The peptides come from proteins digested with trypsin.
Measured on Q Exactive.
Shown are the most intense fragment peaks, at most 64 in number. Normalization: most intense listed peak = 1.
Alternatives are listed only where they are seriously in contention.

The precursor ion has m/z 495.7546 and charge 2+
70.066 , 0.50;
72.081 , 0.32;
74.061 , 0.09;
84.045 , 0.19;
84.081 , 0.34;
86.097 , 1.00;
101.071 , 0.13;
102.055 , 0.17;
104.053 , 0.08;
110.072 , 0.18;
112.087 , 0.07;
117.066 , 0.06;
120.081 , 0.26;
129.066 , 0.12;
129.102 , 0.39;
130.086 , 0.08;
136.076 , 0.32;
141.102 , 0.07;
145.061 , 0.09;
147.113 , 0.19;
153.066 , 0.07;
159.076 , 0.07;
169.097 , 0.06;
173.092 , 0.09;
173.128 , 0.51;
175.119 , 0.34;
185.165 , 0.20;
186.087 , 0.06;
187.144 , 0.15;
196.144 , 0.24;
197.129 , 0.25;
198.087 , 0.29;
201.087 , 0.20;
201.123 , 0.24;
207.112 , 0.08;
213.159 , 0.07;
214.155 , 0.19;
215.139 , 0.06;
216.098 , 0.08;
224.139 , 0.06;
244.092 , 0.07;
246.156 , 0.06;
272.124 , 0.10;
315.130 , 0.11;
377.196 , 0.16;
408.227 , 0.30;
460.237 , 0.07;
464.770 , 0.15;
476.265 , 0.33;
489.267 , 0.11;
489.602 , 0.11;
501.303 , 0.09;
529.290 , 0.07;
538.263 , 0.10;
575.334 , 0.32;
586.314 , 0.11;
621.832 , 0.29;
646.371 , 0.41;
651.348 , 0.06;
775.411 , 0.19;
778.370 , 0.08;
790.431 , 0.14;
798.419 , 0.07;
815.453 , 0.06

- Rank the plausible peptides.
  GSAEAVVMAR, probability 99%

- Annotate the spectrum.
  immonium V 72.081; immonium E-H2O 84.045; immonium E 102.055; immonium M 104.053; immonium R-NH3 112.087; a2 117.066; b2 145.061; y1 175.119; b3-H2O 198.087; b3 216.098; y2 246.156; internal AEA 272.124; y3 377.196; y4 476.265; y5 575.334; y6 646.371; y7 775.411

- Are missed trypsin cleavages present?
  Missed sites: 0.

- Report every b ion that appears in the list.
  b2 and b3.